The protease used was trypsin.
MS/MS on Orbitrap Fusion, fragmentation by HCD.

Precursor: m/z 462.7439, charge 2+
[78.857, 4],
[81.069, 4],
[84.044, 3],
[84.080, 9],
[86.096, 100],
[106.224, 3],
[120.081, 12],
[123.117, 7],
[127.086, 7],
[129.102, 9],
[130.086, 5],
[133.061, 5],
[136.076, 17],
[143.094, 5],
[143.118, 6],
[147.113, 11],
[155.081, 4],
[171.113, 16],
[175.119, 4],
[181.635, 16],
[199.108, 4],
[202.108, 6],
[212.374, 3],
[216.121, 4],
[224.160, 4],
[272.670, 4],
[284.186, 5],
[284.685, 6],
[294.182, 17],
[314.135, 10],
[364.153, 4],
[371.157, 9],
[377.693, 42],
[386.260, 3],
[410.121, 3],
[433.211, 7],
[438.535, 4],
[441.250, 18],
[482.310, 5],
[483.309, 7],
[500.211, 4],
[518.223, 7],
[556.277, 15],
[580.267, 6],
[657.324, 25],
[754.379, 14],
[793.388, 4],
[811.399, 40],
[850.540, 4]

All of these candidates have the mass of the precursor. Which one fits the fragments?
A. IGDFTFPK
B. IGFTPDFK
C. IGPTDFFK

C - IGPTDFFK. Matched b and y ions stand at 6 for A, 6 for B and 9 for C.

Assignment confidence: very strong, 99%
Assigned peaks:
imm. L/I: 86.096
y6^2: 377.693
y7: 811.399
y5: 657.324
y3: 441.250
y2: 294.182
b2: 171.113
y4: 556.277
y6: 754.379
imm. F: 120.081
y1: 147.113
internal PTD: 314.135
y1-H2O: 129.102
internal GPTD: 371.157
imm. K-NH3: 84.080
internal GP-CO: 127.086
a2: 143.118
y1-NH3: 130.086
internal TDF: 364.153
internal GP: 155.081
internal PT: 199.108
y7-H2O: 793.388